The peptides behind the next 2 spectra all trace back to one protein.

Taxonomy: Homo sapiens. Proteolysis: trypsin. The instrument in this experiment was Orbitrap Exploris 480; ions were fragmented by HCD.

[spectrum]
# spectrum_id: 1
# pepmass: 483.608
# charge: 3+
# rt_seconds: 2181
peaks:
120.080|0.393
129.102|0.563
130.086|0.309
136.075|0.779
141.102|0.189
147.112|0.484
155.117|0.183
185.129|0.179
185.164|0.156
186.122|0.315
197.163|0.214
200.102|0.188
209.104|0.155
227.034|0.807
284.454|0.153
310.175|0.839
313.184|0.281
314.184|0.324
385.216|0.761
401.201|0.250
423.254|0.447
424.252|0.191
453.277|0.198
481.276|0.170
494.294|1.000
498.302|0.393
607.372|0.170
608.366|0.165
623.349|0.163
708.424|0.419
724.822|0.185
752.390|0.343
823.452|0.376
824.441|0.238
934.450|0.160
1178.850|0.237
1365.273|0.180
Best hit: (cam)-KQALQDTLALYK (90%)
Labelled peaks:
| m/z | ion |
|---|---|
| 129.10 | y1-H2O |
| 130.09 | y1-NH3 |
| 136.08 | Imm-Y |
| 147.11 | y1 |
| 185.13 | internal-AL |
| 186.12 | b1 |
| 200.10 | internal-QA |
| 310.18 | y2 |
| 313.18 | internal-QAL |
| 314.18 | b2 |
| 385.22 | b3 |
| 401.20 | internal-DTLA |
| 423.25 | y3 |
| 481.28 | b4-NH3 |
| 494.29 | y4 |
| 498.30 | b4 |
| 607.37 | y5 |
| 623.35 | y11-H2O++ |
| 708.42 | y6 |
| 823.45 | y7 |

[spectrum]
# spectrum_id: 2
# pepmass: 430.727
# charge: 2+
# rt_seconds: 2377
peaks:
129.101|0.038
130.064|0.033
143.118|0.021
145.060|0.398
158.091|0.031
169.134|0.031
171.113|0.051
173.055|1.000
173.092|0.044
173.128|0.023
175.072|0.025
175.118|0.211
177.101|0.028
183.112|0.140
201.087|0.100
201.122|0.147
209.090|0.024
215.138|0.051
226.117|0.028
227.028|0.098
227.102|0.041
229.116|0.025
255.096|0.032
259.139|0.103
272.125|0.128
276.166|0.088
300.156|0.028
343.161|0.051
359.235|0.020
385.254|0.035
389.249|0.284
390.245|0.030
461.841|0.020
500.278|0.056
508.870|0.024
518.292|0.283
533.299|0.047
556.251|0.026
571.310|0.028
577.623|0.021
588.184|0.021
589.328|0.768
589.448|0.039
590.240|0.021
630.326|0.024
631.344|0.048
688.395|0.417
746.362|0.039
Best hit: (carb)-EVAELTR (90%)
Labelled peaks:
| m/z | ion |
|---|---|
| 143.12 | internal-VA-CO |
| 145.06 | a1 |
| 158.09 | y1-NH3 |
| 171.11 | internal-VA |
| 173.06 | b1 |
| 173.09 | internal-AE-CO |
| 175.12 | y1 |
| 201.09 | internal-AE |
| 215.14 | internal-LT |
| 259.14 | y2-NH3 |
| 272.13 | b2 |
| 276.17 | y2 |
| 300.16 | internal-VAE |
| 343.16 | b3 |
| 389.25 | y3 |
| 500.28 | y4-H2O |
| 518.29 | y4 |
| 589.33 | y5 |
| 688.40 | y6 |

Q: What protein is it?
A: Spectrin beta chain, non-erythrocytic 1 (SPTBN1, Q01082).